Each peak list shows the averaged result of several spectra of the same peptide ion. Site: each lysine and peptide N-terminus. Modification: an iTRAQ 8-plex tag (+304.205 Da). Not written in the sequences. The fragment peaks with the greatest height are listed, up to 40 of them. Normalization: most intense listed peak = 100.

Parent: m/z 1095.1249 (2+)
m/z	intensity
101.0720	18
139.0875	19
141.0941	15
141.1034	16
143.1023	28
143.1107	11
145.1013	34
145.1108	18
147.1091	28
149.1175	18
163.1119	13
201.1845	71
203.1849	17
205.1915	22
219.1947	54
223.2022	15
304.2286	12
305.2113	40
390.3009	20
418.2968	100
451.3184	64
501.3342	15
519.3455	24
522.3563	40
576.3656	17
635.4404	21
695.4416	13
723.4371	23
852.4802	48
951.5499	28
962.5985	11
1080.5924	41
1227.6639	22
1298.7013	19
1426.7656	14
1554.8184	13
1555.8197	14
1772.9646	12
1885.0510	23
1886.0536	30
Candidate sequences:
#1 LTGFEVEFAQQLAK 99%
PTMs: only the fixed ones
Chemical formula: C87[13C]14H161N23[15N]2O28
Monoisotopic mass: 2188.2353 Da
Cleavages seen: 13 of 13
Protein: L-cystine-binding protein TcyJ (tcyJ, P0AEM9)
Position in protein: 63-76
Matched peaks:
101.0720	18	Q immonium
139.0875	19	?
141.0941	15	?
141.1034	16	?
143.1023	28	?
143.1107	11	?
145.1013	34	?
145.1108	18	?
147.1091	28	?
149.1175	18	?
163.1119	13	?
201.1845	71	?
203.1849	17	?
205.1915	22	?
219.1947	54	?
223.2022	15	?
304.2286	12	?
305.2113	40	tag ion
390.3009	20	a_1
418.2968	100	b_1
451.3184	64	y_1
501.3342	15	b_2-H2O
519.3455	24	b_2
522.3563	40	y_2
576.3656	17	b_3
635.4404	21	y_3
695.4416	13	a_4
723.4371	23	b_4
852.4802	48	b_5
951.5499	28	b_6
962.5985	11	y_6
1080.5924	41	b_7
1227.6639	22	b_8
1298.7013	19	b_9
1426.7656	14	b_10
1554.8184	13	b_11
1555.8197	14	b_11 isotope
1772.9646	12	?
1885.0510	23	?
1886.0536	30	?

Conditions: The sample was prepared from Escherichia coli. How were the ions fragmented? By HCD.